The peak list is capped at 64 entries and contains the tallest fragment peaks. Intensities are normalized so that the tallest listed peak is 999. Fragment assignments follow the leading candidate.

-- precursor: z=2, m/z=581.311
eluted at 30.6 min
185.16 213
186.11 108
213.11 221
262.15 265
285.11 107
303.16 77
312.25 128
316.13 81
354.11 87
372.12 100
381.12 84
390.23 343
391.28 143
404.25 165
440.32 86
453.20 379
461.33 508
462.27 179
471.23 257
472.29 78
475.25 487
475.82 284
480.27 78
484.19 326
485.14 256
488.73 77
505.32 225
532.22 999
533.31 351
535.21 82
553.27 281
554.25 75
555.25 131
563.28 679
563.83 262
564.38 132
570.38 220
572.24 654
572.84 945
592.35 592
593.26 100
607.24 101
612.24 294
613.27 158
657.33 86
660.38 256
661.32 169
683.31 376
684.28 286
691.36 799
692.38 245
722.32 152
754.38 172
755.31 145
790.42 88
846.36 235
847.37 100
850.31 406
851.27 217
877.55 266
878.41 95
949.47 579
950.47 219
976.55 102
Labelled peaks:
mz,ion
691.36,y6
572.24,parent-H2O²⁺
592.35,y5
453.20,b5-H2O
553.27,b6-NH3
877.55,y8
471.23,b5
692.38,y6 M+1
505.32,y4
570.38,b6
404.25,y3
285.11,b3
976.55,y9
593.26,y5 M+1
372.12,b4
878.41,y8 M+1
790.42,y7
354.11,b4-H2O
657.33,b7
472.29,b5 M+1
488.73,y9²⁺
303.16,y2
554.25,b6-NH3 M+1
Best match: ANVSVVSTTQR
ID confidence: 99%
Mods: none
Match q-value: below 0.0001
Protein match: Association with the SNF1 complex (ASC) domain-containing protein (AB1Y20_016648, A0AB34IDC8)
Position in protein: 198-208
Neutral mass: 1160.607 Da

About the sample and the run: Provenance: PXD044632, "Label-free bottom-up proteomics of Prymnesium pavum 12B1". Sample source (organism): Prymnesium parvum. Sample conditions: strain: 12B1; material: lyophilized cell pellet; extract: tryptic peptides (urea/SDS lysate). Cleavage enzyme: trypsin. The mass spectrometer used was Orbitrap Fusion, with CID as the fragmentation method. Fragment m/z values are accurate only to about 0.5.